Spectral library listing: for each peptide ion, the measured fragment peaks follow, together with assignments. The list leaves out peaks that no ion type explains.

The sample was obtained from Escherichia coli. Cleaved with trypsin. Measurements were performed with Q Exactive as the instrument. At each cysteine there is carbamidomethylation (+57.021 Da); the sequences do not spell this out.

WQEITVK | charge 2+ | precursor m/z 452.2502
{72.081, 0.289}(imm. V) {74.061, 0.018}(imm. T) {84.081, 0.153}(imm. K-NH3)
{86.097, 0.180}(imm. L/I) {101.071, 0.069}(imm. Q) {129.102, 0.247}(y1-H2O)
{130.086, 0.159}(y1-NH3) {147.113, 0.324}(y1) {159.091, 1.000}(imm. W)
{173.128, 0.022}(internal TV-CO) {201.123, 0.023}(internal TV) {215.139, 0.024}(internal IT)
{228.170, 0.023}(y2-H2O) {243.133, 0.016}(internal EI) {246.181, 0.196}(y2)
{298.119, 0.095}(b2-NH3) {315.145, 0.020}(b2) {347.227, 0.110}(y3)
{460.312, 0.069}(y4) {571.342, 0.016}(y5-H2O) {589.357, 0.129}(y5)
{700.387, 0.192}(y6-NH3) {717.415, 0.094}(y6)
Confidence: 99%

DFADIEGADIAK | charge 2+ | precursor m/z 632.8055
{88.040, 0.017}(a1) {102.055, 0.034}(imm. E) {120.081, 0.251}(imm. F)
{129.102, 0.035}(y1-H2O) {130.087, 0.014}(y1-NH3) {147.113, 0.080}(y1)
{187.071, 0.020}(internal AD) {200.139, 0.018}(y2-H2O) {201.122, 0.066}(y2-NH3)
{215.138, 0.013}(internal IE-CO) {218.150, 0.086}(y2) {229.118, 0.034}(internal DI)
{235.107, 1.000}(a2) {243.134, 0.043}(internal IE) {244.094, 0.012}(internal GAD)
{263.102, 0.459}(b2) {300.156, 0.012}(internal ADI) {316.130, 0.020}(b3-H2O)
{331.235, 0.052}(y3) {334.140, 0.099}(b3) {373.133, 0.069}(internal EGAD)
{400.216, 0.012}(y8-NH3^2+) {446.261, 0.055}(y4) {449.167, 0.135}(b4)
{574.320, 0.169}(y6) {685.350, 0.032}(y7-H2O) {703.362, 0.162}(y7)
{816.449, 0.094}(y8) {931.473, 0.105}(y9) {1002.508, 0.114}(y10)
Confidence: 99%

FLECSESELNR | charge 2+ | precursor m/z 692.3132
{102.055, 0.050}(imm. E) {120.081, 0.967}(imm. F) {133.043, 0.055}(imm. C(cam))
{175.119, 0.142}(y1) {199.071, 0.029}(internal SE-H2O) {215.138, 0.109}(internal LE-CO)
{217.082, 0.029}(internal SE) {233.165, 1.000}(a2) {243.133, 0.060}(internal LE)
{261.159, 0.424}(b2) {262.085, 0.013}(internal EC-CO) {272.069, 0.041}(internal EC-H2O)
{272.134, 0.036}(y2-NH3) {289.161, 0.074}(y2) {290.080, 0.046}(internal EC)
{359.101, 0.046}(internal ECS-H2O) {377.113, 0.021}(internal ECS) {390.202, 0.080}(b3)
{402.245, 0.111}(y3) {531.290, 0.052}(y4) {618.319, 0.215}(y5)
{747.363, 0.125}(y6) {816.379, 0.011}(y7-H2O) {834.393, 0.301}(y7)
{977.394, 0.031}(y8-NH3) {994.426, 0.357}(y8) {1105.460, 0.066}(y9-H2O)
{1106.441, 0.048}(y9-NH3) {1123.466, 0.375}(y9) {1236.544, 0.023}(y10)
Confidence: 99%

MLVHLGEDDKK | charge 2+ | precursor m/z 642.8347
{104.053, 0.141}(imm. M) {110.071, 0.944}(imm. H) {129.102, 1.000}(y1-H2O)
{130.086, 0.306}(y1-NH3) {147.113, 0.624}(y1) {209.140, 0.070}(internal VH-CO)
{217.137, 0.687}(a2) {223.156, 0.050}(internal HL-CO) {237.134, 0.187}(internal VH)
{244.129, 0.060}(internal DK) {245.131, 0.695}(b2) {251.150, 0.175}(internal HL)
{257.197, 0.046}(y2-H2O) {275.208, 0.660}(y2) {350.215, 0.053}(internal LVH)
{390.234, 0.077}(y3) {453.264, 0.068}(a4) {481.259, 0.320}(b4)
{566.349, 0.071}(a5) {594.343, 0.177}(b5) {691.325, 0.351}(y6)
{804.405, 0.308}(y7) {941.467, 0.279}(y8) {1040.531, 0.165}(y9)
{1138.554, 0.059}(b10)
Confidence: 99%

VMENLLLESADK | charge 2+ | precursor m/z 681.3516
{104.053, 0.196}(imm. M) {129.102, 0.181}(y1-H2O) {130.086, 0.090}(y1-NH3)
{147.113, 0.102}(y1) {203.121, 1.000}(a2) {231.116, 0.367}(b2)
{244.094, 0.141}(internal EN) {420.208, 0.129}(y4) {549.251, 0.111}(y5)
{662.331, 0.344}(y6) {775.419, 0.168}(y7) {1131.580, 0.160}(y10)
{1262.615, 0.113}(y11)
Confidence: 99%